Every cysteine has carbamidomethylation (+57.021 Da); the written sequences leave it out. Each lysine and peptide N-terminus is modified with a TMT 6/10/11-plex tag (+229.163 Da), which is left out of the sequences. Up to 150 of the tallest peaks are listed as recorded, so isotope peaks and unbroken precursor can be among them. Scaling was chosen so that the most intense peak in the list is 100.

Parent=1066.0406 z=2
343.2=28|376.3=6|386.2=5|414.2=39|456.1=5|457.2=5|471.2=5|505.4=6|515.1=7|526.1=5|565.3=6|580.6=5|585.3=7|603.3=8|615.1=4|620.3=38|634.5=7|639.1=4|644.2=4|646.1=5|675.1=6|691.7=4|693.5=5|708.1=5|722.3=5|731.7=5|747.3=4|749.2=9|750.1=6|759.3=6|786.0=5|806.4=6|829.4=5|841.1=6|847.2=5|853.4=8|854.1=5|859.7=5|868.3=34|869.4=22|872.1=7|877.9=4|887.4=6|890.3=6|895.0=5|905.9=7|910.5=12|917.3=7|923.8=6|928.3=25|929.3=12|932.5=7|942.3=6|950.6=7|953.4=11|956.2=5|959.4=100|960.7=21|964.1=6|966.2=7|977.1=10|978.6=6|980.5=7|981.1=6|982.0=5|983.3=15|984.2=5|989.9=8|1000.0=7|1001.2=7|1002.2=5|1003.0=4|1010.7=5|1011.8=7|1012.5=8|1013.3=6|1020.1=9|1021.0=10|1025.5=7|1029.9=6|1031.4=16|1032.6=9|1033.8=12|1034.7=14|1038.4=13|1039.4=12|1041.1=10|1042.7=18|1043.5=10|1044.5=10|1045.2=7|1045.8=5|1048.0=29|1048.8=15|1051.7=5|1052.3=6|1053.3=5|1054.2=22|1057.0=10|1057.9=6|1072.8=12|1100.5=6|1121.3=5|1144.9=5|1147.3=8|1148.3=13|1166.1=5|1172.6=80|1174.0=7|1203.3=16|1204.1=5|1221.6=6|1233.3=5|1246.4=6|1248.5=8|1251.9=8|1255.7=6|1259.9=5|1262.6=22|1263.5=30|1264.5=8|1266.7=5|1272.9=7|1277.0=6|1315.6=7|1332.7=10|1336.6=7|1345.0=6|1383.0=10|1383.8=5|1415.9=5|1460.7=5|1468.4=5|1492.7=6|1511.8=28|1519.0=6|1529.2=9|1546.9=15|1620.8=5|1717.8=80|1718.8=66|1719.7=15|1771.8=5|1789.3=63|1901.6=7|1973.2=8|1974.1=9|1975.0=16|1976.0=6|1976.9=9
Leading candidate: IAPQCEMIPIEWVCR
Match confidence: 0.99
PTMs: only the fixed ones; Formula: C91[13C]4H152N23[15N]O25S3; Monoisotopic mass: 2130.0627 Da; Error: +1.8 ppm; Matched intensity: 36%; Backbone bonds with an ion: 9 of 14; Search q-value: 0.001; Precursor neutral mass: 2130.067 Da; Specificity: one end was not made by the enzyme
Fragment assignments: b1 = 343.2 | a2 = 386.2 | b2 = 414.2 | y4-NH3 = 603.3 | y4 = 620.3 | y5 = 749.2 | b6-H2O = 910.5 | b6 = 928.3 | b6 iso1 = 929.3 | y7 = 959.4 | a7 = 1031.4 | prec-H2O^2 = 1057.0 | b8 = 1172.6 | y9 = 1203.3 | y9 iso1 = 1204.1 | y10-NH3 = 1315.6 | y10 = 1332.7 | y11 = 1492.7 | b11 = 1511.8 | y12 = 1620.8 | y13 = 1717.8 | y13 iso1 = 1718.8 | y14-NH3 = 1771.8

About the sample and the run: organism=Homo sapiens. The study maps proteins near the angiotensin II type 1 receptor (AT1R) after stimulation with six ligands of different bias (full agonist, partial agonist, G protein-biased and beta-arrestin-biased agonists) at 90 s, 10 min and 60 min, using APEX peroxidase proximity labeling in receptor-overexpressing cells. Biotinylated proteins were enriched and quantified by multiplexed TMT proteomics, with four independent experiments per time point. Experimental condition: material: cells (streptavidin-enriched proximity-labeled proteins); genotype: doxycycline-inducible AT1R-APEX overexpression; extract: biotin-streptavidin enrichment; method: TMT multiplexed labeling, Orbitrap. enzyme=trypsin. Spectra were acquired by CID fragmentation. MS2 resolution: low (0.5 m/z tolerance).